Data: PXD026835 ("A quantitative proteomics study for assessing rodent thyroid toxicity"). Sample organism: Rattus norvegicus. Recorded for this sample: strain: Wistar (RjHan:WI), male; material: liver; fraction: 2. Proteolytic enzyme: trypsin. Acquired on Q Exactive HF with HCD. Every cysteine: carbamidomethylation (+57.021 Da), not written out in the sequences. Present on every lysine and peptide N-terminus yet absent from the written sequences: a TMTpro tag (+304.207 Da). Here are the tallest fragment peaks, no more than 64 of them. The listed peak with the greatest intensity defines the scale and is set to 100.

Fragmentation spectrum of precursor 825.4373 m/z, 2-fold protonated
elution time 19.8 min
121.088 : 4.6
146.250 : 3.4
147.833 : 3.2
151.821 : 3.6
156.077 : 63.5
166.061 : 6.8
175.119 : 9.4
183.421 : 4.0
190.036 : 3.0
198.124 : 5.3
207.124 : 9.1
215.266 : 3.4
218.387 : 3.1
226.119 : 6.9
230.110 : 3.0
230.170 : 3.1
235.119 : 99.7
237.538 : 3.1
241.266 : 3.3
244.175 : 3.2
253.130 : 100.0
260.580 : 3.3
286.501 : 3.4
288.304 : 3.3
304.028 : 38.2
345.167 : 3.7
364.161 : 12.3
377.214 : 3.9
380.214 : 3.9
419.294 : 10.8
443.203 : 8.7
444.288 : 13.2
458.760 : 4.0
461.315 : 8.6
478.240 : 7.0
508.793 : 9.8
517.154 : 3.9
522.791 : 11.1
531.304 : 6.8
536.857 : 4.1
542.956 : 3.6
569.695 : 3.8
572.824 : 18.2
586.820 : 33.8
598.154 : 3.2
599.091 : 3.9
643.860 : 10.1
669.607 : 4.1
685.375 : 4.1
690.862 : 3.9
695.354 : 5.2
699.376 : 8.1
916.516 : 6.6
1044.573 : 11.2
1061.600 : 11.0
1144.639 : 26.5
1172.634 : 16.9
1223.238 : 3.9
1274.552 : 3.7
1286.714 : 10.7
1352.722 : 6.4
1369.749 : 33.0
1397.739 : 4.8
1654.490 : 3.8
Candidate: RPTEQQQPQPH
Reliability: 99%
Modifications: only the fixed ones; Calculated monoisotopic mass: 1648.8606 Da; Error: -0.3 ppm; Bond coverage: 6 of 10; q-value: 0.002
Peak assignments: y2 = 253.130 | y2-H2O = 235.119 | y1 = 156.077 | b7^2 = 586.820 | a9 = 1369.749 | a7 = 1144.639 | b7 = 1172.634 | y3-NH3 = 364.161 | b6 = 1044.573 | b6^2 = 522.791 | b1 = 461.315 | b9^2 = 699.376 | y4 = 478.240 | b5 = 916.516 | b9 = 1397.739 | b5^2 = 458.760 | b9-NH3^2 = 690.862